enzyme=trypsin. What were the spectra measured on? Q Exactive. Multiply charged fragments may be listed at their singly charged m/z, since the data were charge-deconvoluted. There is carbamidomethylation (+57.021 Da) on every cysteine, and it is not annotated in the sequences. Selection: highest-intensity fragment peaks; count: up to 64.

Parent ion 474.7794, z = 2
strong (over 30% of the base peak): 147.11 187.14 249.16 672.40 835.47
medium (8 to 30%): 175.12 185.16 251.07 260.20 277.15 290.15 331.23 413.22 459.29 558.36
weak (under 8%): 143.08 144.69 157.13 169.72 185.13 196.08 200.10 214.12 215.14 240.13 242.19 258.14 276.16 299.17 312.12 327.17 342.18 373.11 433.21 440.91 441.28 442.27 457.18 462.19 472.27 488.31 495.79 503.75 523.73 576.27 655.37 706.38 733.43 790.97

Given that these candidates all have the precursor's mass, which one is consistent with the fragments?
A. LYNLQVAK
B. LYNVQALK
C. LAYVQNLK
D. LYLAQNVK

B - LYNVQALK.

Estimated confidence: very high
Assigned peaks: {"y1": 147.11, "int(AL-28)": 157.13, "int(AL)": 185.13, "int(QA)": 200.10, "int(NV)": 214.12, "y2-18": 242.19, "a2": 249.16, "y2": 260.20, "b2": 277.15, "int(VQA)": 299.17, "y3": 331.23, "int(NVQ)": 342.18, "y4-18": 441.28, "y4-17": 442.27, "y4": 459.29, "y5": 558.36, "y6-17": 655.37, "y6": 672.40, "y7": 835.47}